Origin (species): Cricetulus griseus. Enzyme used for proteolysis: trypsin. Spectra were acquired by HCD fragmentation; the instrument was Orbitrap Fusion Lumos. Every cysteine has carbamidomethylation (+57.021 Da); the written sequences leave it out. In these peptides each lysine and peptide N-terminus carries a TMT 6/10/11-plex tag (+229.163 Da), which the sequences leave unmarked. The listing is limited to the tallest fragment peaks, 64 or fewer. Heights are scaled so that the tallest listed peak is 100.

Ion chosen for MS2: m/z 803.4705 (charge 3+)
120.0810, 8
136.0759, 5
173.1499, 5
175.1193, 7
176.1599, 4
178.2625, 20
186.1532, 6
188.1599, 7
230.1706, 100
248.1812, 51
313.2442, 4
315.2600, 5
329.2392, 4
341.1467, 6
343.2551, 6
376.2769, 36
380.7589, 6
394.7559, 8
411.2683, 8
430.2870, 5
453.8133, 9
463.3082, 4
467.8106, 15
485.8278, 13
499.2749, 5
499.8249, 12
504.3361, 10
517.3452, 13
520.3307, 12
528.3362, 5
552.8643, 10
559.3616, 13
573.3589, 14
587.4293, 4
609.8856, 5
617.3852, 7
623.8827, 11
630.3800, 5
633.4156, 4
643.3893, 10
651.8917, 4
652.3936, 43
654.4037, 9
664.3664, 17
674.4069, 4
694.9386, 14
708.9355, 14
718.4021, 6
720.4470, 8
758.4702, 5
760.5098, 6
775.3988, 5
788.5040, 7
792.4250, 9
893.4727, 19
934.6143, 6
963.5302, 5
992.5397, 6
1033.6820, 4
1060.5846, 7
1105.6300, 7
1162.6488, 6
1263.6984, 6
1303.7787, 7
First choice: SNKPLFTGLVTQCQK
Conf.: 99%
PTMs: only the fixed ones
Chemical formula: C99[13C]12H185N24[15N]3O29S
Explained intensity: 52%
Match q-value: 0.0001
Neutral mass: 2407.390 Da
Order not fixed by the main ion series: S1-K3, P4-L5
What each peak is: [(376.2769, "y1"), (504.3361, "y2"), (664.3664, "y3"), (792.4250, "y4"), (893.4727, "y5"), (992.5397, "y6"), (1105.6300, "y7"), (1162.6488, "y8"), (1263.6984, "y9"), (788.5040, "b3"), (394.7559, "b3^2"), (499.8249, "b5^2"), (573.3589, "b6^2"), (623.8827, "b7^2"), (1303.7787, "b8"), (652.3936, "b8^2"), (708.9355, "b9^2"), (758.4702, "b10^2"), (775.3988, "y4-NH3"), (643.3893, "b8-H2O^2"), (760.5098, "a3"), (120.0810, "imm. F"), (230.1706, "tag ion")]